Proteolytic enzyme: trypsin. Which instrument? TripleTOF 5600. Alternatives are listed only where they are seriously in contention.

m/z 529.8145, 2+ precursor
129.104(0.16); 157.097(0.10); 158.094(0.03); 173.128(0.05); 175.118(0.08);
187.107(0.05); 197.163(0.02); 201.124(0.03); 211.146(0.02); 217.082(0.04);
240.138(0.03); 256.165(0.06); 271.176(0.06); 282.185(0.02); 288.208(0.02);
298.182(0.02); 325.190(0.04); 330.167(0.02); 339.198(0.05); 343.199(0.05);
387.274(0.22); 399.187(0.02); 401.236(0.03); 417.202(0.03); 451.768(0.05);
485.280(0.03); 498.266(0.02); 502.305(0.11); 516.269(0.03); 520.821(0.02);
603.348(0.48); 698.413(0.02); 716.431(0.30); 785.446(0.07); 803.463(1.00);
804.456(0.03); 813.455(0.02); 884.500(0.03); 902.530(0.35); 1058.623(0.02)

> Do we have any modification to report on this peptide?
No, there is none to report.

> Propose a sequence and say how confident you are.
GVVSLTDVLR 99%

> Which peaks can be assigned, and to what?
| m/z | ion |
|---|---|
| 129.104 | a2 |
| 157.097 | b2 |
| 158.094 | y1-NH3 |
| 173.128 | int(SL-CO) |
| 175.118 | y1 |
| 187.107 | int(VS) |
| 201.124 | int(SL) |
| 217.082 | int(TD) |
| 256.165 | b3 |
| 271.176 | y2-NH3 |
| 288.208 | y2 |
| 325.190 | b4-H2O |
| 330.167 | int(LTD) |
| 343.199 | b4 |
| 387.274 | y3 |
| 451.768 | y8 2+ |
| 485.280 | y4-NH3 |
| 502.305 | y4 |
| 603.348 | y5 |
| 698.413 | y6-H2O |
| 716.431 | y6 |
| 785.446 | y7-H2O |
| 803.463 | y7 |
| 884.500 | b9 |
| 902.530 | y8 |
| 1058.623 | p |

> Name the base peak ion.
m/z 803.463: y7, the last 7 residues (SLTDVLR), charge 1+.

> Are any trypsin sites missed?
The peptide contains none.

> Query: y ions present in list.
y1, y2, y3, y4, y5, y6, y7 and y8.

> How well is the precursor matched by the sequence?
The calculated m/z comes out at 529.8139, for an error of +1.2 ppm.